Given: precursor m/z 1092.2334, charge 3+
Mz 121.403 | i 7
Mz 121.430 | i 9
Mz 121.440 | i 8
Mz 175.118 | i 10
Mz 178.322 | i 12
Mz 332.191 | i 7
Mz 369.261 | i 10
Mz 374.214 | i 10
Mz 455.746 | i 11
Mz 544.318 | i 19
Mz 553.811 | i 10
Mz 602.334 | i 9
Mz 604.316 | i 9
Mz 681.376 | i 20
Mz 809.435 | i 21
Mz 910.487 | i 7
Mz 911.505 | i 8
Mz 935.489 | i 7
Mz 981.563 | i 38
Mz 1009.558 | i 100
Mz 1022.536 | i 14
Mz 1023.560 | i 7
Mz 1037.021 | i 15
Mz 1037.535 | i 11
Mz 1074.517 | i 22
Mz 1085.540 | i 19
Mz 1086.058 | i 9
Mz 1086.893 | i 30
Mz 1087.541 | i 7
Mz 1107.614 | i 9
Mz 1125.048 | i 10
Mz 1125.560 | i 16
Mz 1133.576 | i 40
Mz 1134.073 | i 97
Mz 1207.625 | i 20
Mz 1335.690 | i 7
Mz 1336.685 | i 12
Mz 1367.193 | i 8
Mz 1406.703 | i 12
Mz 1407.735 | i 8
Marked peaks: 175.118 (y(1)) | 374.214 (y(3)) | 544.318 (y(5)) | 681.376 (y(6)) | 809.435 (y(7)) | 1022.536 (y(9)) | 1207.625 (y(11)) | 604.316 (y(11) 2+) | 1335.690 (y(12)) | 1406.703 (y(13)) | 1133.576 (y(21) 2+) | 369.261 (b(3)) | 910.487 (b(8)) | 455.746 (b(8) 2+) | 1009.558 (b(9)) | 553.811 (b(10) 2+) | 602.334 (b(11) 2+) | 1125.048 (y(21)-NH3 2+) | 981.563 (a(9)) | 1125.560 (y(21)-NH3 2+ iso1) | 1134.073 (y(21) 2+ iso1) | 1336.685 (y(12) iso1)
Peptide candidates: {"LVRPGMQQVPPPPSQQQAQGQNVQHGLAQR": 0.90}
Theoretical neutral mass: 3273.6901 Da
Precursor error: -3.6 ppm
Explained intensity: 71%
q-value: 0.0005
Source protein: Mitogen-activated protein kinase (AAT19DRAFT_15052, A0A2T0A9Q7)
Residues: 382-411
Organism: Rhodotorula toruloides
Observed mass: 3273.678 Da

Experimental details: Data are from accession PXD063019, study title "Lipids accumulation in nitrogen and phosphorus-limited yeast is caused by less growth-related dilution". Species listed for the study: Yarrowia lipolytica and Rhodotorula toruloides. Peptides were produced with trypsin as the protease. Spectra were acquired by HCD fragmentation.